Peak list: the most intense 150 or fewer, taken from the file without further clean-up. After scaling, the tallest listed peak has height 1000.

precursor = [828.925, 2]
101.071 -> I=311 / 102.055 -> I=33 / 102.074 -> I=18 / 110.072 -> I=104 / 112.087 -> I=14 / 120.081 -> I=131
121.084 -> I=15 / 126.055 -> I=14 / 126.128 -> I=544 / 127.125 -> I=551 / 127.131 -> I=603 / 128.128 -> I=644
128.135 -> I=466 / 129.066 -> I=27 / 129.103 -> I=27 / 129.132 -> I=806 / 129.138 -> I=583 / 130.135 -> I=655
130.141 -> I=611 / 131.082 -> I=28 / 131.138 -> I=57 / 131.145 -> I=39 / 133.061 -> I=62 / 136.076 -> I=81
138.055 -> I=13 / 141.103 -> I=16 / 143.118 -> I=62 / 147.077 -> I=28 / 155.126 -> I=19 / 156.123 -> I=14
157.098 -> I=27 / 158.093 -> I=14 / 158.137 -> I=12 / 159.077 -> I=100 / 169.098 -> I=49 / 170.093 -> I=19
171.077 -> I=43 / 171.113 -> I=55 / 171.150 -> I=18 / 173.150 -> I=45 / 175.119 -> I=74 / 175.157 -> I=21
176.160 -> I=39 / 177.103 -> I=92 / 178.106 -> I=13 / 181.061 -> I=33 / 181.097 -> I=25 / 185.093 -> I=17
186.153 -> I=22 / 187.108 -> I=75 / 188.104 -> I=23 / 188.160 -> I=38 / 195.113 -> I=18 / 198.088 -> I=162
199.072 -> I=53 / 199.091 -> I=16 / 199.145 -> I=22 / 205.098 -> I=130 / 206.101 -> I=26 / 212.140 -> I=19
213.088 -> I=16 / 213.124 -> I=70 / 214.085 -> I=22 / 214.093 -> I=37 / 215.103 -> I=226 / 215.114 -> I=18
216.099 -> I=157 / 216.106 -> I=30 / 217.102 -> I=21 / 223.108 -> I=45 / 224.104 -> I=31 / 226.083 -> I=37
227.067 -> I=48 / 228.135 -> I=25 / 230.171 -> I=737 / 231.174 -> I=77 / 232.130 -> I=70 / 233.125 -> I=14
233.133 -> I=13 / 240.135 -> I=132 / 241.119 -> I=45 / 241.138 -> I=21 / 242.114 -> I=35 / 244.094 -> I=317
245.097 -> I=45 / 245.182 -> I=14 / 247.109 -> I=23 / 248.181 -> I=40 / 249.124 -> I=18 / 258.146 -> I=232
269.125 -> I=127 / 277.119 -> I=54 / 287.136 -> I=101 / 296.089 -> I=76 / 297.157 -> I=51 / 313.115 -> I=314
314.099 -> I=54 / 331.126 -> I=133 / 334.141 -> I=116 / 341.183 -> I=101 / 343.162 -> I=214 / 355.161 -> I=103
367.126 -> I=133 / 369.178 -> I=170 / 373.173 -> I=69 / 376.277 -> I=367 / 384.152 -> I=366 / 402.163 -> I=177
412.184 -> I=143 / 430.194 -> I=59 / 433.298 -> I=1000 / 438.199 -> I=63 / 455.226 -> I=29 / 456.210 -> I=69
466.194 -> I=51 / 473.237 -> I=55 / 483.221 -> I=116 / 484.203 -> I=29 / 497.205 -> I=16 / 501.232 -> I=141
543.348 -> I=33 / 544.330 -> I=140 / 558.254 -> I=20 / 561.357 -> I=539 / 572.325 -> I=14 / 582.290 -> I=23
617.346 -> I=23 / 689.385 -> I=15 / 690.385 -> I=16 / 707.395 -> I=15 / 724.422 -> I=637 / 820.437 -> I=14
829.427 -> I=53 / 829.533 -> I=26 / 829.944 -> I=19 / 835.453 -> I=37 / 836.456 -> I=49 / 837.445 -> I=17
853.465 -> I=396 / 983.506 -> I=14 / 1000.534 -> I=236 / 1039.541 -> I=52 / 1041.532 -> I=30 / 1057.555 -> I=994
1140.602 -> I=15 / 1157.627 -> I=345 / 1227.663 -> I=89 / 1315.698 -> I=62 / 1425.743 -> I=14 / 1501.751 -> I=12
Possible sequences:
#1 VDQSAVGFEYQGK(+229.16) [very strong]
Modified residues: a TMT 6/10/11-plex tag on K13
Formula: C71[13C]4H114N17[15N]O24
Bonds covered: 11 of 12
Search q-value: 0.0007
Source protein: Src substrate cortactin (CTTN, Q14247)
Residues: 132-144
Taxon: Homo sapiens
Precursor neutral mass: 1655.835 Da
Peak assignments: 376.277 (y1) | 433.298 (y2) | 561.357 (y3) | 724.422 (y4) | 853.465 (y5) | 1000.534 (y6) | 1057.555 (y7) | 1227.663 (y9) | 215.103 (b2) | 343.162 (b3) | 430.194 (b4) | 501.232 (b5) | 543.348 (y3-H2O) | 544.330 (y3-NH3) | 707.395 (y4-NH3) | 835.453 (y5-H2O) | 983.506 (y6-NH3) | 1039.541 (y7-H2O) | 412.184 (b4-H2O) | 483.221 (b5-H2O) | 484.203 (b5-NH3) | 582.290 (b6-H2O) | 187.108 (a2) | 473.237 (a5) | 129.103 (int VG-CO) | 131.082 (int SA-CO) | 143.118 (int AV-CO) | 157.098 (int VG) | 159.077 (int SA) | 171.113 (int AV) | 177.103 (int GF-CO) | 188.104 (int QS-CO) | 198.088 (int QS-H2O) | 205.098 (int GF) | 216.099 (int QS) | 228.135 (int AVG) | 240.135 (int SAV-H2O) | 244.094 (int DQ) | 249.124 (int FE-CO) | 258.146 (int SAV) | 269.125 (int QSA-H2O) | 277.119 (int FE) | 287.136 (int QSA) | 313.115 (int DQS-H2O) | 331.126 (int DQS) | 334.141 (int GFE) | 402.163 (int DQSA) | 497.205 (int GFEY) | 101.071 (imm. Q) | 102.055 (imm. E) | 120.081 (imm. F) | 136.076 (imm. Y) | 230.171 (tag ion) | 126.128 (tag reporter) | 127.125 (tag reporter) | 127.131 (tag reporter) | 128.128 (tag reporter) | 128.135 (tag reporter) | 129.132 (tag reporter) | 129.138 (tag reporter) | 130.135 (tag reporter) | 130.141 (tag reporter) | 131.138 (tag reporter) | 131.145 (tag reporter) | 102.074 (imm. Q iso1) | 121.084 (imm. F iso1) | 178.106 (int GF-CO iso1) | 199.091 (int QS-H2O iso1) | 206.101 (int GF iso1) | 216.106 (b2 iso1) | 217.102 (int QS iso1) | 231.174 (tag ion iso1) | 241.138 (int SAV-H2O iso1) | 245.097 (int DQ iso1)

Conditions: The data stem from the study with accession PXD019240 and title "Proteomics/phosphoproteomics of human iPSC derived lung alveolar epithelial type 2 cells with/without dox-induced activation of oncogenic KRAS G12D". Organism: Homo sapiens. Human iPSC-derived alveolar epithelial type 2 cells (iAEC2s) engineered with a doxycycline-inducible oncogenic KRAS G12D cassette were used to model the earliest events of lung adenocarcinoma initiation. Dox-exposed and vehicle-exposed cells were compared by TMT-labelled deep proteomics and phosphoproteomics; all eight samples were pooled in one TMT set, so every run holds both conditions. The sample: strain: iPSC line with NKX2-1 GFP and SFTPC tdTomato reporters; material: iPSC-derived alveolar epithelial type 2 cells; genotype: doxycycline-inducible KRAS G12D in AAVS1; extract: whole proteome; tmt mix: doxycycline vs vehicle. Proteolytic enzyme: trypsin. Run on Q Exactive HF-X. Fragment m/z values are singly charged equivalents where a charge could be assigned, and as recorded otherwise.